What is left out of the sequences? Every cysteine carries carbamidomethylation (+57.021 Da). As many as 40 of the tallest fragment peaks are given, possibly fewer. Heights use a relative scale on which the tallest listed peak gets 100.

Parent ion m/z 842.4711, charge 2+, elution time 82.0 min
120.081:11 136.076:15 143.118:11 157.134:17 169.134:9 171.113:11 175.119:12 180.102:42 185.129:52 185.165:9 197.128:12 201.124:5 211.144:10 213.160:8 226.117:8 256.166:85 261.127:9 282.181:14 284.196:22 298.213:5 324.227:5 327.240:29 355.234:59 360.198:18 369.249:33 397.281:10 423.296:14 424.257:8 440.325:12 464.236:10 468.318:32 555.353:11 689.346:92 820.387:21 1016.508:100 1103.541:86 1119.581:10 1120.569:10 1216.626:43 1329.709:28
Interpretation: ALAVLLSPVMPQSTEK [99%]
Modifications: none; Chemical formula: C75H130N18O23S; Calculated mass: 1682.9277 Da; Error: -0.0 ppm; Matched intensity: 77%; Bond coverage: 9 of 15; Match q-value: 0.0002; Observed mass: 1682.928 Da; Order not fixed by the main ion series: A1-L2, P8-V9, P11-Q12, S13-K16
Labelled peaks: y9+ 1016.51 | y6+ 689.35 | y10+ 1103.54 | b3+ 256.17 | b4+ 355.23 | b2+ 185.13 | y11+ 1216.63 | b5+ 468.32 | a4+ 327.24 | y12+ 1329.71 | int. LAV 284.20 | y7+ 820.39 | a2+ 157.13 | a5+ 440.33 | int. PV 197.13 | int. AV-CO 143.12 | int. AV 171.11 | y4+ 464.24 | int. LAVL 397.28 | int. PV-CO 169.13 | int. VL-CO 185.17 | int. VL 213.16 | int. PQ 226.12 | int. LS 201.12

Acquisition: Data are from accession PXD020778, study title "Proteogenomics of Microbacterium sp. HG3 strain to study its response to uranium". Sample from Microbacterium sp. Recorded for this sample: strain: HG3. The proteins had been digested by trypsin. Instrument | Q Exactive HF.